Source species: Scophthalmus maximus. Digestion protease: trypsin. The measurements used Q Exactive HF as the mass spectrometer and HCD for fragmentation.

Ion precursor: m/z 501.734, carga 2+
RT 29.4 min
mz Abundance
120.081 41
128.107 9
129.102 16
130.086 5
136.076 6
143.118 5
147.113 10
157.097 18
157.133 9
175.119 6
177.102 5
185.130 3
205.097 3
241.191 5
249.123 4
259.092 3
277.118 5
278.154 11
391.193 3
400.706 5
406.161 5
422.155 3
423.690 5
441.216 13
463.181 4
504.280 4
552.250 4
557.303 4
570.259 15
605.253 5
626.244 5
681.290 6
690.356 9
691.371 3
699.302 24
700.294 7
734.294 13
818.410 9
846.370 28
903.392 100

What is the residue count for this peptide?
It contains 8 residues.

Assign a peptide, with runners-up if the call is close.
VGFEEYMK [confident, 99%]

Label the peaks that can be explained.
120.081 immonium F; 129.102 a2; 130.086 y1-NH3; 136.076 immonium Y; 147.113 y1; 157.097 b2; 177.102 int GF-CO; 205.097 int GF; 259.092 int EE; 277.118 y4-NH3++; 278.154 y2; 406.161 int FEE; 422.155 int EEY; 423.690 y6++; 441.216 y3; 463.181 int GFEE; 552.250 y4-H2O; 570.259 y4; 681.290 y5-H2O; 699.302 y5; 846.370 y6; 903.392 y7
Likely co-fragmented peptide: AIQWISER (2+), giving 175.119 y1; 185.130 b2; 391.193 y3; 504.280 y4; 690.356 y5; 818.410 y6